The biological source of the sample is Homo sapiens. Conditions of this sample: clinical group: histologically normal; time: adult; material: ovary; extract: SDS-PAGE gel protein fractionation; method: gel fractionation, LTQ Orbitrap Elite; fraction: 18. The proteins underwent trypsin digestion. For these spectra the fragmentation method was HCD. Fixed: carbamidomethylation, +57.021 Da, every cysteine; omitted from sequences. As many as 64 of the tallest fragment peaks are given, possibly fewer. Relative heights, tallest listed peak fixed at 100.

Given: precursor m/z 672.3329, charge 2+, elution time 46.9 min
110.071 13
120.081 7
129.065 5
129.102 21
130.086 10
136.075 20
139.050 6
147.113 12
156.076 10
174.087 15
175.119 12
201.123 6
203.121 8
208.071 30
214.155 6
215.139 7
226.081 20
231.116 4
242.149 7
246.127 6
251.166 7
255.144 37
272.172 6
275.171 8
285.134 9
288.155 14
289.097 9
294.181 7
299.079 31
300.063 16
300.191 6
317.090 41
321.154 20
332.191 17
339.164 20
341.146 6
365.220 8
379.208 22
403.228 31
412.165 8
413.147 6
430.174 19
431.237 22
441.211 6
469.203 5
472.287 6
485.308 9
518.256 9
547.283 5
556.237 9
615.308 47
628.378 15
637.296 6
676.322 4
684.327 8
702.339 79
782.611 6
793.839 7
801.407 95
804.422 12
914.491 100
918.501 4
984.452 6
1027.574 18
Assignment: (+42.01)-NCIIVSPDAGGAK [firm]
PTMs: acetylation on the N-terminus
Elemental formula: C56H94N16O20S
Calculated monoisotopic mass: 1342.6551 Da
Precursor mass error: -2.9 ppm
Bonds covered: 10 of 12
Neutral mass: 1342.651 Da
Fragment assignments:
129.065  a1
129.102  y1-H2O
130.086  y1-NH3
147.113  y1
201.123  y2-NH3
275.171  y3
289.097  a2
299.079  b2-H2O
300.063  b2-NH3
300.191  internal-IVS
317.090  b2
332.191  y4
341.146  internal-PDAG
403.228  y5
412.165  b3-H2O
413.147  b3-NH3
430.174  b3
469.203  internal-PDAGGA
518.256  y6
615.308  y7
684.327  y8-H2O
702.339  y8
801.407  y9
914.491  y10
1027.574  y11